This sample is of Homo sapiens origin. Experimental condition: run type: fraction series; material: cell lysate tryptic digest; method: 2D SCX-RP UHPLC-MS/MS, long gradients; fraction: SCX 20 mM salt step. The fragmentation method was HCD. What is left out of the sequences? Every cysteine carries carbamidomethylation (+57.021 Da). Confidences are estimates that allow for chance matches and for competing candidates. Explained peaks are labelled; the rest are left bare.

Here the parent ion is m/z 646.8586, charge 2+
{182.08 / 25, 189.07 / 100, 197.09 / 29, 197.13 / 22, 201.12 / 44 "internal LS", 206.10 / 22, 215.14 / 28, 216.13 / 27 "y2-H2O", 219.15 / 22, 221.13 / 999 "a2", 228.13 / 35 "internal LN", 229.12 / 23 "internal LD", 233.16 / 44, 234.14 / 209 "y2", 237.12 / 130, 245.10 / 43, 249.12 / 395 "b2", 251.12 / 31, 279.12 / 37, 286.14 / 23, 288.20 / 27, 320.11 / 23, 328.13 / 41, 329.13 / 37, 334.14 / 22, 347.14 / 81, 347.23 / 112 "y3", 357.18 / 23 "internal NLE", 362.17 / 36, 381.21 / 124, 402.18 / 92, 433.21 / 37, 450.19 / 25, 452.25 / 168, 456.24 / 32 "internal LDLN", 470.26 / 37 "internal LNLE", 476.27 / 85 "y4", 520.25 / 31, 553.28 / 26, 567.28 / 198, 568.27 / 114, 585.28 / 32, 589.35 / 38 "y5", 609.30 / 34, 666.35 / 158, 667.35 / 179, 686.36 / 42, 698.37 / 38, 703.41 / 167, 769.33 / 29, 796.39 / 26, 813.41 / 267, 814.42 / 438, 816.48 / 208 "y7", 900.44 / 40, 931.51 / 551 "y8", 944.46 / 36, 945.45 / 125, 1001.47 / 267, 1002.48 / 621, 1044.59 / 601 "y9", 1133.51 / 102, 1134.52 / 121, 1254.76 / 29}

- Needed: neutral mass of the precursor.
  1291.703 Da. Working: subtract the proton mass 1.00728 from the m/z, then multiply by 2.

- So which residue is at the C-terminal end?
  K (lysine).

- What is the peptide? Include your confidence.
  TFLDLNLELSK
Estimated confidence: almost certain, 99%
Apparently also in the isolation window: SAMGMFVDAFSK, charge 2, m/z 645.80; its peaks: 347.14 [b4], 381.21 [y3], 452.25 [y4], 567.28 [y5], 666.35 [y6], 813.41 [y7], 944.46 [y8], 1001.47 [y9]